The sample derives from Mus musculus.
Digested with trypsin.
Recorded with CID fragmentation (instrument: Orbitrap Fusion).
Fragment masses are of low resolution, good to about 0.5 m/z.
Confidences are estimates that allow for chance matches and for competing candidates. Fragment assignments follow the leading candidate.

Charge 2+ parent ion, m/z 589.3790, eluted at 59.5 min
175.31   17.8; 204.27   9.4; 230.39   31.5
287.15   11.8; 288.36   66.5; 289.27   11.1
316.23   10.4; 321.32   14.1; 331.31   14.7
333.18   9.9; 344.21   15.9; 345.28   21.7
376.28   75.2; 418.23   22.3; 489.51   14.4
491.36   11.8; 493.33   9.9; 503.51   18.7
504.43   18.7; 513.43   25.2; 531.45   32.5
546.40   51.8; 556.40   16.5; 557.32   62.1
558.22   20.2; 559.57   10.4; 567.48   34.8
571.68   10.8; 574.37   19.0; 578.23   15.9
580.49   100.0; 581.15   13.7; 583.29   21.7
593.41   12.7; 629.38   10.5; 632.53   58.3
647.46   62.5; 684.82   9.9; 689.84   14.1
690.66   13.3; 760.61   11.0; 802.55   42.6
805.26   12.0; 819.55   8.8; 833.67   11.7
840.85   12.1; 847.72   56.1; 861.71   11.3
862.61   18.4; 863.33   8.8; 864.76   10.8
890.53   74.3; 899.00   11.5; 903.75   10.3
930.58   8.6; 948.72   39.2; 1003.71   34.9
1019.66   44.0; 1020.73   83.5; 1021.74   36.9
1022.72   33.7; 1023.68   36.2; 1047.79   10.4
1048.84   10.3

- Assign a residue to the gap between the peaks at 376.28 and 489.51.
  Delta = 113.23; match: leucine or isoleucine (L/I) (residue mass 113.08).

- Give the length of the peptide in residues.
  A total of 7 residues.

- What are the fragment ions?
  331.31  b1
376.28  y1
418.23  b2
489.51  y2
503.51  a3
513.43  b3-H2O
531.45  b3
546.40  y3
580.49  precursor-H2O²⁺
632.53  b4
647.46  y4
760.61  y5
802.55  b6
847.72  y6

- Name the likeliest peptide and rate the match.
  1) [TMT6plex]-TSLTGLK[TMT6plex], almost certain, 99%

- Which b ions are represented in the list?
  b1, b2, b3, b4 and b6.

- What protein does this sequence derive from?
  Centrosomal protein of 68 kDa (Cep68, Q8C0D9), residues 633 to 639.